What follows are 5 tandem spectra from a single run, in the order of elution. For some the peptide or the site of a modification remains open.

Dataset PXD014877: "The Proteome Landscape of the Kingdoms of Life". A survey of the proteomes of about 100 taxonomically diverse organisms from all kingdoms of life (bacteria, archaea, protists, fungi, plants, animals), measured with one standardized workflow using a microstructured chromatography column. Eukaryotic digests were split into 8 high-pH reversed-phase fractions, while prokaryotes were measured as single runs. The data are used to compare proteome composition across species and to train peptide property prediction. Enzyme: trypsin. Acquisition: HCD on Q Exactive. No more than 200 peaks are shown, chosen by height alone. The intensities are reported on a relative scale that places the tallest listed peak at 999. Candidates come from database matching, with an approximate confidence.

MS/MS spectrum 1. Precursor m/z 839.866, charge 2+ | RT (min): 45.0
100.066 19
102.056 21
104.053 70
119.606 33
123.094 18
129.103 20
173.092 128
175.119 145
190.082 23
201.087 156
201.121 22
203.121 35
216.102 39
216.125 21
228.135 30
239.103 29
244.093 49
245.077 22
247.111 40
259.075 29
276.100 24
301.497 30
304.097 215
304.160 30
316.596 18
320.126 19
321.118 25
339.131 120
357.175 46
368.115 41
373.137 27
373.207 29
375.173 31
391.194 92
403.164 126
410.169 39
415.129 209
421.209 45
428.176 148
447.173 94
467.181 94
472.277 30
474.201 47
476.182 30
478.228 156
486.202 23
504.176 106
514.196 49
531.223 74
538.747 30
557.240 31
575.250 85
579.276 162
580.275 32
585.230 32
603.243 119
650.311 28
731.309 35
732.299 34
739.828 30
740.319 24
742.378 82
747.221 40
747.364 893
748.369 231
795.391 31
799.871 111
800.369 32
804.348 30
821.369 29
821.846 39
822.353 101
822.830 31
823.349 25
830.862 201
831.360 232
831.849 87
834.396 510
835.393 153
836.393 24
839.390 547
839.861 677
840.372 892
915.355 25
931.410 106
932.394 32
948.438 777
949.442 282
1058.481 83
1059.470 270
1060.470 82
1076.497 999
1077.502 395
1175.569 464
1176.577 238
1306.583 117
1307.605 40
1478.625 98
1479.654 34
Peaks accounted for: 175.119 -> y1 +R, 304.160 -> y2 +E, 391.194 -> y3 +S, 478.228 -> y4 +S, 579.276 -> y5 +T, 650.311 -> y6 +A, 747.364 -> y7 +P, 834.396 -> y8 +S, 948.438 -> y9 +N, 1076.497 -> y10 +Q, 538.747 -> y10(2+), 1175.569 -> y11 +V, 1306.583 -> y12 +M, 739.828 -> y14(2+) +N[+0.9840]G, 804.348 -> y15(2+) +E, 201.087 -> b2 +AE, 373.137 -> b4 +N[+0.9840]G, 504.176 -> b5 +M, 603.243 -> b6 +V, 731.309 -> b7 +Q, 932.394 -> b9 +NS, 931.410 -> y9-17, 1058.481 -> y10-18, 1059.470 -> y10-17, 585.230 -> b6-18, 915.355 -> b9-17, 173.092 -> a2, 476.182 -> a5, 575.250 -> a6, 830.862 -> precursor-18(2+), 831.360 -> precursor-17(2+), 228.135 -> internal VQ, 245.077 -> internal EN[+0.9840], 304.097 -> internal N[+0.9840]GM, 357.175 -> internal SPAT, 403.164 -> internal N[+0.9840]GMV, 102.056 -> Imm-E, 104.053 -> Imm-M, 580.275 -> y5 M+1, 748.369 -> y7 M+1, 835.393 -> y8 M+1, 836.393 -> y8 M+2, 949.442 -> y9 M+1, 1060.470 -> y10-17 M+1, 1077.502 -> y10 M+1, 1176.577 -> y11 M+1
ID: AEN[+0.9840]GMVQNSPATSSER
Assignment confidence: firm, 98%

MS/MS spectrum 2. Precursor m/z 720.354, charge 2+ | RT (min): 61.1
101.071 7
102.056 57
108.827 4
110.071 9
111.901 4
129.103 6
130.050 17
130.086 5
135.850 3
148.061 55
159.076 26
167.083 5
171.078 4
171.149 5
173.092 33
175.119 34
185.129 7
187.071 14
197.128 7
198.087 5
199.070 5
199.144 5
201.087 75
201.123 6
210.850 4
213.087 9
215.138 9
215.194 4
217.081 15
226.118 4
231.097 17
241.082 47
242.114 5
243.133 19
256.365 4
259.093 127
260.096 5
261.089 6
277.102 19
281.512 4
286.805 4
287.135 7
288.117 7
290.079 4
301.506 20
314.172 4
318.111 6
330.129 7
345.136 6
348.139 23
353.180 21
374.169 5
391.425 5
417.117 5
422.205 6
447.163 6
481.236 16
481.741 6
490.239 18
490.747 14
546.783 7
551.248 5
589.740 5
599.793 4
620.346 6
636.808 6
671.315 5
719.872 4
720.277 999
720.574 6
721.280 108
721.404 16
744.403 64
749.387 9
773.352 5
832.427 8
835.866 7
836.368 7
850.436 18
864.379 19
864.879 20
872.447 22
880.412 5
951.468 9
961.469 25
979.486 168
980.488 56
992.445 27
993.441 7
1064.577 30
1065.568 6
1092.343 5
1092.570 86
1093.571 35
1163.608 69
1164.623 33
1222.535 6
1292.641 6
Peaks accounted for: 148.061 -> y1 +E, 277.102 -> y2 +E, 348.139 -> y3 +A, 199.144 -> b2 +VV, 620.346 -> b5 +VH[+57.0215]Q, 749.387 -> b6 +E, 850.436 -> b7 +T, 979.486 -> b8 +E, 490.239 -> b8(2+), 1092.570 -> b9 +I, 546.783 -> b9(2+), 1163.608 -> b10 +A, 1292.641 -> b11 +E, 130.050 -> y1-18, 259.093 -> y2-18, 330.129 -> y3-18, 832.427 -> b7-18, 961.469 -> b8-18, 481.236 -> b8-18(2+), 171.149 -> a2, 173.092 -> internal AE-28, 185.129 -> internal IA, 201.087 -> internal AE, 213.087 -> internal ET-18, 215.138 -> internal EI-28, 231.097 -> internal ET, 243.133 -> internal EI, 314.172 -> internal EIA, 101.071 -> Imm-Q, 102.056 -> Imm-E, 110.071 -> Imm-H, 260.096 -> y2-18 M+1, 481.741 -> b8-18(2+) M+1, 980.488 -> b8 M+1, 1093.571 -> b9 M+1
ID: VVVH[+57.0215]QETEIAEE
Assignment confidence: fair, 70%

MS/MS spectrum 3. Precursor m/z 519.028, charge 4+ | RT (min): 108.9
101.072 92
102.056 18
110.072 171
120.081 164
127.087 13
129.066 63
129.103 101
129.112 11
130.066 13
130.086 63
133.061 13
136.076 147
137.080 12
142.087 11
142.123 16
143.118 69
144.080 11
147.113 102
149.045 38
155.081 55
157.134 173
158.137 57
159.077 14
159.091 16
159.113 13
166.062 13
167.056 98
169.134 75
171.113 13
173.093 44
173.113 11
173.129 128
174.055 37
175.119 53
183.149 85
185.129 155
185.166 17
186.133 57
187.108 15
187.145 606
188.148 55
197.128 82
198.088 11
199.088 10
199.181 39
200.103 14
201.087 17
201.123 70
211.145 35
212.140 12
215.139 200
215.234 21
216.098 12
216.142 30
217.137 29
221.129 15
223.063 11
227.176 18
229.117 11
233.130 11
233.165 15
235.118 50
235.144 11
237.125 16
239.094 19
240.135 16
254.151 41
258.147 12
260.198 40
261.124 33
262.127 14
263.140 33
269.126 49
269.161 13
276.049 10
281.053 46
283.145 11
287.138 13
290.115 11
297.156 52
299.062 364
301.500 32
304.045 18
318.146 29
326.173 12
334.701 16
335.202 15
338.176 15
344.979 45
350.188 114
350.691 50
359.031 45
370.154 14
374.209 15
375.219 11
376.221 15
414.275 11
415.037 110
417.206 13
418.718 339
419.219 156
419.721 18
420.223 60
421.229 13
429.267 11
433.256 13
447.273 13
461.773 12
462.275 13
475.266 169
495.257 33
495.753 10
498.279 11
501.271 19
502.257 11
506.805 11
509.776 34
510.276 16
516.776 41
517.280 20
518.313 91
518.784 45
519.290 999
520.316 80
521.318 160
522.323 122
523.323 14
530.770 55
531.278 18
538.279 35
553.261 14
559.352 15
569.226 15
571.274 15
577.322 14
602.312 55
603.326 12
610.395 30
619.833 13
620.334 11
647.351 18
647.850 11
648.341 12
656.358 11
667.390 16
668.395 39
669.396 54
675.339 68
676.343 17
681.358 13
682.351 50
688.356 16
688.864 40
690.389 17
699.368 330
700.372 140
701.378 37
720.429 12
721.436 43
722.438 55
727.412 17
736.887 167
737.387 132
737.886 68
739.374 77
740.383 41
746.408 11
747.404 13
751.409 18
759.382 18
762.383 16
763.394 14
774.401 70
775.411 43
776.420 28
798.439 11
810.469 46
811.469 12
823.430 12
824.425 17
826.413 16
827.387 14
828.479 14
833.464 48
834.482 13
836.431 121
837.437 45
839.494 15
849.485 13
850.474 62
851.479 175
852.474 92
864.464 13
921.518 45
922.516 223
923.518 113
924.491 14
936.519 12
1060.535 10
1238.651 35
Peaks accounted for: 147.113 -> y1 +K, 602.312 -> y5, 699.368 -> y6 +P, 350.188 -> y6(2+), 798.439 -> y7 +V, 1238.651 -> y11, 619.833 -> y11(2+), 688.356 -> y12(2+) +H, 736.887 -> y13(2+) +P, 215.139 -> b2 +TL, 501.271 -> b6, 129.103 -> y1-18, 130.086 -> y1-17, 258.147 -> y2-18, 130.066 -> y2-17(2+), 681.358 -> y6-18, 197.128 -> b2-18, 187.145 -> a2, 198.088 -> internal GAS-18, 200.103 -> internal AGA, 216.098 -> internal GAS, 433.256 -> internal VHVP, 538.279 -> internal PHFGV, 553.261 -> internal PPTQE, 675.339 -> internal PHFGVH, 101.072 -> Imm-Q, 102.056 -> Imm-E, 110.072 -> Imm-H, 120.081 -> Imm-F, 188.148 -> a2 M+1, 216.142 -> b2 M+1, 350.691 -> y6(2+) M+1, 620.334 -> y11(2+) M+1, 676.343 -> internal PHFGVH M+1, 688.864 -> y12(2+) M+1, 700.372 -> y6 M+1, 701.378 -> y6 M+2, 737.387 -> y13(2+) M+1, 737.886 -> y13(2+) M+2
ID: TLAGASVPHFGVHVPPTQEK as its M+1 isotope
Assignment confidence: fair, 80%
Lower-ranked matches: TLAGASVPHFGVVHPPTQEK as its M+1 isotope (speculative, 10%)
Two adjacent residues could be the other way round.

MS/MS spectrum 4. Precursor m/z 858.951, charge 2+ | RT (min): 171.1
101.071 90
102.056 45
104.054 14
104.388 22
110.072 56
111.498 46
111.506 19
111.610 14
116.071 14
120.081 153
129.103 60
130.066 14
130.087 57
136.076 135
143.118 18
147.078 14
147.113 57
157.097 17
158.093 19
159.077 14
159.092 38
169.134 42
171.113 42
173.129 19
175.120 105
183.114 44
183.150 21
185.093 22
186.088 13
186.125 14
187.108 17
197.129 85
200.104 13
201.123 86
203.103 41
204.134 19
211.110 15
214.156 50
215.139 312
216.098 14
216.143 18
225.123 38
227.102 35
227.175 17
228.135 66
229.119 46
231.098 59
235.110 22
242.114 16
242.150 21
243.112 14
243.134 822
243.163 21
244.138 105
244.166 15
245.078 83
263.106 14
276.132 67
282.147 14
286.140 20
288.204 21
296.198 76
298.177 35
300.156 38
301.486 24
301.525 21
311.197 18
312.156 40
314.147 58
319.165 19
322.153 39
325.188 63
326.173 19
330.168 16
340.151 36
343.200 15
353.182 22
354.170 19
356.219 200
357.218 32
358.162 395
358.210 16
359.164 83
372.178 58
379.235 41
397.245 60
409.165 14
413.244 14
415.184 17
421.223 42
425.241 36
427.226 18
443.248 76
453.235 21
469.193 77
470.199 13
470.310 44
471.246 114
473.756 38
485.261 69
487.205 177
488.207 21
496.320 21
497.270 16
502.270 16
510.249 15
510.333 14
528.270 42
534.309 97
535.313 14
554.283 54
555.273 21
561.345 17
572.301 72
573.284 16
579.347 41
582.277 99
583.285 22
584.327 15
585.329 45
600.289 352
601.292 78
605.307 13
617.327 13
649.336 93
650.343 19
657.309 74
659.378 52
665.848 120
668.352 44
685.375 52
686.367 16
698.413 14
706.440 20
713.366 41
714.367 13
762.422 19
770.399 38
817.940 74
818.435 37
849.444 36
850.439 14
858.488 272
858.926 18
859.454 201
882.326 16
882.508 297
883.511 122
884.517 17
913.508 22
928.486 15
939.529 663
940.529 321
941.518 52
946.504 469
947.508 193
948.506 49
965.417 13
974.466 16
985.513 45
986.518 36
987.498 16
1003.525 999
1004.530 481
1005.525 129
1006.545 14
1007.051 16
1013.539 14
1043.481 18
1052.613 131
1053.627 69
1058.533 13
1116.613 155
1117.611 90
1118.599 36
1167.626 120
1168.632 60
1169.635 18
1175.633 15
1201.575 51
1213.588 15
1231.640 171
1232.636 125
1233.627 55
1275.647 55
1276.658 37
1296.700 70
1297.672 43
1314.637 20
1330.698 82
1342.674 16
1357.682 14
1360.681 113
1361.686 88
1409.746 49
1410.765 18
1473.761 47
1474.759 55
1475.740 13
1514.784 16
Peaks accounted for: 175.120 -> y1 +R, 322.153 -> y2 +M[+15.9949], 421.223 -> y3 +V, 534.309 -> y4 +L, 649.336 -> y5 +D, 762.422 -> y6 +L, 849.444 -> y7 +S, 946.504 -> y8 +P, 473.756 -> y8(2+), 1003.525 -> y9 +G, 502.270 -> y9(2+), 1116.613 -> y10 +I, 1231.640 -> y11 +D, 1360.681 -> y12 +E, 1473.761 -> y13 +L, 243.134 -> b2 +IE, 356.219 -> b3 +L, 485.261 -> b4 +E, 600.289 -> b5 +D, 713.366 -> b6 +I, 770.399 -> b7 +G, 158.093 -> y1-17, 470.310 -> y4-64, 882.508 -> y8-64, 928.486 -> y8-18, 939.529 -> y9-64, 985.513 -> y9-18, 1052.613 -> y10-64, 1342.674 -> y12-18, 225.123 -> b2-18, 582.277 -> b5-18, 215.139 -> a2, 685.375 -> a6, 143.118 -> internal IG-28, 157.097 -> internal PS-28, 171.113 -> internal IG, 173.129 -> internal SL-28, 183.114 -> internal SL-18, 185.093 -> internal PS, 201.123 -> internal SL, 229.119 -> internal DI, 242.114 -> internal GPS, 245.078 -> internal ED, 286.140 -> internal DIG, 298.177 -> internal PSL, 340.151 -> internal LED-18, 354.170 -> internal ELE-18, 358.162 -> internal LED, 372.178 -> internal ELE, 415.184 -> internal EDIG, 471.246 -> internal LEDI, 487.205 -> internal ELED, 102.056 -> Imm-E, 104.054 -> Imm-M, 216.143 -> a2 M+1, 244.138 -> b2 M+1, 359.164 -> internal LED M+1, 488.207 -> internal ELED M+1, 535.313 -> y4 M+1, 583.285 -> b5-18 M+1, 601.292 -> b5 M+1, 650.343 -> y5 M+1, 714.367 -> b6 M+1, 883.511 -> y8-64 M+1, 884.517 -> y8-64 M+2, 940.529 -> y9-64 M+1, 947.508 -> y8 M+1, 948.506 -> y8 M+2, 986.518 -> y9-18 M+1, 1004.530 -> y9 M+1, 1005.525 -> y9 M+2, 1117.611 -> y10 M+1, 1232.636 -> y11 M+1, 1361.686 -> y12 M+1, 1474.759 -> y13 M+1
ID: IELEDIGPSLDLVM[+15.9949]R as its M+1 isotope
Assignment confidence: firm, 99%

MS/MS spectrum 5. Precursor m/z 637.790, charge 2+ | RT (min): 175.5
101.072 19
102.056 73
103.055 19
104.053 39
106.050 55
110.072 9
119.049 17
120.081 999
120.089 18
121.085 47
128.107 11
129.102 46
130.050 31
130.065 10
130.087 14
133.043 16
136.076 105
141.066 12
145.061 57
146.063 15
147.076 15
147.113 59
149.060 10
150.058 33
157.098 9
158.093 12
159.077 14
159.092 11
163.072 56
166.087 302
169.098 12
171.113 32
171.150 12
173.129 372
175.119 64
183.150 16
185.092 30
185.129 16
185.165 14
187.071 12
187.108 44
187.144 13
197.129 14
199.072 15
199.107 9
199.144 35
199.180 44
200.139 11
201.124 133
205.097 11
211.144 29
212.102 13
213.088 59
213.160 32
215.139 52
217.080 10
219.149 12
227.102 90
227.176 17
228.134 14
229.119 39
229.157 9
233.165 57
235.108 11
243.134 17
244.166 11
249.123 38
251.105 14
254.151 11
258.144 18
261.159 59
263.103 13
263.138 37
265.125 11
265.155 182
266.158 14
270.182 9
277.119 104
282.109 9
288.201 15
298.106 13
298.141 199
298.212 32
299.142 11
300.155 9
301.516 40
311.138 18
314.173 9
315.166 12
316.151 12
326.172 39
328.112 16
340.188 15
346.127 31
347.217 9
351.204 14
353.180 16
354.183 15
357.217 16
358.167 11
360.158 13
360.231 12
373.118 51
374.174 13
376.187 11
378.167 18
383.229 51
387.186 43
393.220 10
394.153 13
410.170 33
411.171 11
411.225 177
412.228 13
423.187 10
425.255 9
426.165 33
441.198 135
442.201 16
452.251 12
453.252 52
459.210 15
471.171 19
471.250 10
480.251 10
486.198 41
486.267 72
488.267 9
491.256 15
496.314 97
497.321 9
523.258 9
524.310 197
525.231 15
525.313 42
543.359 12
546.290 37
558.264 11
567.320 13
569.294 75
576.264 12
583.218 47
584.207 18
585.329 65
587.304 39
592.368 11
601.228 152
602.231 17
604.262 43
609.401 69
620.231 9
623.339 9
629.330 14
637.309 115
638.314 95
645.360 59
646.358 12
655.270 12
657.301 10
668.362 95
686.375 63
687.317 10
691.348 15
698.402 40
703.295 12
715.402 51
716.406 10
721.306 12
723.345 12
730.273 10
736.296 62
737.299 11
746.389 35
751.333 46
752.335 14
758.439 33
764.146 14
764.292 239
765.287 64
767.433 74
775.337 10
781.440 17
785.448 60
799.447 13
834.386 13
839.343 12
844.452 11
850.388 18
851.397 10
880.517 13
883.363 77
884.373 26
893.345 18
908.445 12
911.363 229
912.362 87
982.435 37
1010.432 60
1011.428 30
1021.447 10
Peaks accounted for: 166.087 -> y1 +F, 265.155 -> y2 +V, 373.118 -> b3 +C[+57.0215]PD, 486.198 -> b4 +L, 601.228 -> b5 +D, 764.292 -> b6 +Y, 911.363 -> b7 +F, 1010.432 -> b8 +V, 583.218 -> b5-18, 893.345 -> b7-18, 133.043 -> a1, 736.296 -> a6, 883.363 -> a7, 982.435 -> a8, 326.172 -> internal PDL, 426.165 -> internal DYF, 441.198 -> internal PDLD, 525.231 -> internal DYFV, 604.262 -> internal PDLDY, 751.333 -> internal PDLDYF, 120.081 -> Imm-F, 136.076 -> Imm-Y, 121.085 -> Imm-F M+1, 266.158 -> y2 M+1, 442.201 -> internal PDLD M+1, 602.231 -> b5 M+1, 737.299 -> a6 M+1, 752.335 -> internal PDLDYF M+1, 884.373 -> a7 M+1, 912.362 -> b7 M+1, 1011.428 -> b8 M+1
ID: C[+57.0215]PDLDYFVVF
Assignment confidence: firm, 99%